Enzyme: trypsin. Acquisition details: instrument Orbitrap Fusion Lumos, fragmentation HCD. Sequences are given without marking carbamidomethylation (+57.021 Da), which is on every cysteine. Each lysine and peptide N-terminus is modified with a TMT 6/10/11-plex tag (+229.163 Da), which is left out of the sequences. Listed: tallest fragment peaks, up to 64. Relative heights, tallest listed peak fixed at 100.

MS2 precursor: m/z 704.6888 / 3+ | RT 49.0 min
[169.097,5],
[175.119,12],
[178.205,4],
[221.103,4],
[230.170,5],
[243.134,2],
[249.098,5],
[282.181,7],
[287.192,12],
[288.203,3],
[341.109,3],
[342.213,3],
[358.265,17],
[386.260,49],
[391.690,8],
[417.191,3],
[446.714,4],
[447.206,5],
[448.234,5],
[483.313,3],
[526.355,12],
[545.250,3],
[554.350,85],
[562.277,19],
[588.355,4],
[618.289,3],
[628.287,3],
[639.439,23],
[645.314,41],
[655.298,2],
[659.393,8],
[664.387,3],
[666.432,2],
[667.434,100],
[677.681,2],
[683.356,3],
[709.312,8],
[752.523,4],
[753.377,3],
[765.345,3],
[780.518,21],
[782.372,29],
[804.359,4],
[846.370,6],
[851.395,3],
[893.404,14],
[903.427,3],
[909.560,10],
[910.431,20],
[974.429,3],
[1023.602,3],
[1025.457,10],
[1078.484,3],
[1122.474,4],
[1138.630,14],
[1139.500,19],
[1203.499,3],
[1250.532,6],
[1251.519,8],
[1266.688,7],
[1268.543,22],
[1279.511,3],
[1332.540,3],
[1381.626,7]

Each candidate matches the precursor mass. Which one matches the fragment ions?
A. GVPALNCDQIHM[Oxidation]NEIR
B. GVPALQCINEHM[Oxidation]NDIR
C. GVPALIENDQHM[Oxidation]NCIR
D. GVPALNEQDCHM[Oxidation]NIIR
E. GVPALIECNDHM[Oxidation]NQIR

Answer: C
The matched b and y ions number 7 for A, 7 for B, 19 for C, 7 for D and 11 for E.

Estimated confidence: 99%
Identified fragments: 169.10 [int. PA]; 175.12 [y1]; 230.17 [intact tag]; 243.13 [int. IE]; 282.18 [int. PAL]; 287.19 [b1]; 288.20 [y2]; 358.27 [a2]; 386.26 [b2]; 448.23 [y3]; 483.31 [b3]; 526.36 [a4]; 545.25 [y4-NH3]; 554.35 [b4]; 562.28 [y4]; 639.44 [a5]; 645.31 [y5-CH4SO]; 667.43 [b5]; 683.36 [precursor-CH4SO^3]; 709.31 [y5]; 752.52 [a6]; 780.52 [b6]; 782.37 [y6-CH4SO]; 846.37 [y6]; 909.56 [b7]; 910.43 [y7-CH4SO]; 974.43 [y7]; 1023.60 [b8]; 1025.46 [y8-CH4SO]; 1138.63 [b9]; 1139.50 [y9-CH4SO]; 1203.50 [y9]; 1266.69 [b10]; 1268.54 [y10-CH4SO]; 1332.54 [y10]; 1381.63 [y11-CH4SO]